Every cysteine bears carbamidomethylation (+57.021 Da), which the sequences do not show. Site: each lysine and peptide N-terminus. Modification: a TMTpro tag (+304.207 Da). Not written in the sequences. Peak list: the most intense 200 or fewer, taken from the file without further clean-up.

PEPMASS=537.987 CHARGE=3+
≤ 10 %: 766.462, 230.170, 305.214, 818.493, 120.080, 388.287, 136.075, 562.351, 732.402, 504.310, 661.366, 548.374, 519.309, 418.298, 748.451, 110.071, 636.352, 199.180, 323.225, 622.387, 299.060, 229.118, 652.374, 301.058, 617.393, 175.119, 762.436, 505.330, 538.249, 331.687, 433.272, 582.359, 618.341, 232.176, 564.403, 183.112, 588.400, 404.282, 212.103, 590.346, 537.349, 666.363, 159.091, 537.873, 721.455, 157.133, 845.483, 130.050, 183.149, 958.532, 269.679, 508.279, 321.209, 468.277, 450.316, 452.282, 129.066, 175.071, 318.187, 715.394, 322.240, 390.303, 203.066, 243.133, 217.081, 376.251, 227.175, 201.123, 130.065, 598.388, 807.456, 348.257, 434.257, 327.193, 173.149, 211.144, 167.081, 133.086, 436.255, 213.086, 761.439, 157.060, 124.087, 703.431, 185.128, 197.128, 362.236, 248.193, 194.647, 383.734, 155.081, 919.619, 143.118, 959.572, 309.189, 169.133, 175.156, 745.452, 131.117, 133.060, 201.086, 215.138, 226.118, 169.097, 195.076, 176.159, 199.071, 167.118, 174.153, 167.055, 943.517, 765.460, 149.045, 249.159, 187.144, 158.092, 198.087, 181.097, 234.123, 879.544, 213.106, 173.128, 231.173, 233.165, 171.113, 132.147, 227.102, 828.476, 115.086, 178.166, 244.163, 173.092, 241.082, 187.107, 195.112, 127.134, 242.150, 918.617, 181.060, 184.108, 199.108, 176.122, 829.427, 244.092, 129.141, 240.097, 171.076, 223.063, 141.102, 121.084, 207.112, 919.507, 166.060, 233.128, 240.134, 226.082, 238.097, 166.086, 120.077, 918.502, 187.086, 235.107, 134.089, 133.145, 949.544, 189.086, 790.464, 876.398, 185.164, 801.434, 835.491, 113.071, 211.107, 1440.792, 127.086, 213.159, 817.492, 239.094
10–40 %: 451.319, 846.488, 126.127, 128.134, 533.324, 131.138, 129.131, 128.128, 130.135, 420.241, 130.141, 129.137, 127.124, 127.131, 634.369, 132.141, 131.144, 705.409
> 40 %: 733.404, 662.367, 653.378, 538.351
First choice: DLEALLN[Deamidated]SK
Match confidence: near certain, 98%
Molecular formula: C59[13C]14H124N12[15N]4O23; Theoretical neutral mass: 1610.9376 Da; Share of listed intensity explained: 75%; Bonds covered: 8 of 8; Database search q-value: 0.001; Species: Mus musculus
Fragment annotation: 451.319 y1 | 269.679 y2(2+) | 653.378 y3 | 327.193 y3(2+) | 766.462 y4 | 383.734 y4(2+) | 879.544 y5 | 420.241 b1 | 533.324 b2 | 662.367 b3 | 733.404 b4 | 846.488 b5 | 959.572 b6 | 636.352 y3-17 | 318.187 y3-18(2+) | 748.451 y4-18 | 715.394 b4-18 | 828.476 b5-18 | 505.330 a2 | 634.369 a3 | 705.409 a4 | 818.493 a5 | 157.133 AL-28 internal | 173.092 EA-28 internal | 175.071 N[Deamidated]S-28 internal | 185.128 AL internal | 199.180 LL-28 internal | 201.086 EA internal | 201.123 LN[Deamidated]-28 internal | 203.066 N[Deamidated]S internal | 215.138 LE-28 internal | 227.175 LL internal | 229.118 LN[Deamidated] internal | 243.133 LE internal | 305.214 cleaved tag | 126.127 reporter ion | 127.124 reporter ion | 127.131 reporter ion | 127.134 reporter ion | 128.128 reporter ion | 128.134 reporter ion | 129.131 reporter ion | 129.137 reporter ion | 129.141 reporter ion | 130.135 reporter ion | 130.141 reporter ion | 131.138 reporter ion | 131.144 reporter ion | 132.141 reporter ion | 132.147 reporter ion | 133.145 reporter ion

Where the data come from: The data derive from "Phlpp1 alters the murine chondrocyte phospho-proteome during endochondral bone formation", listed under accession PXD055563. Taxonomy: Mus musculus. Recorded for this sample: material: chondrocytes; extract: total protein (unenriched); fraction: 02. Peptides were produced with trypsin as the protease. Spectra were acquired on Orbitrap Fusion Lumos.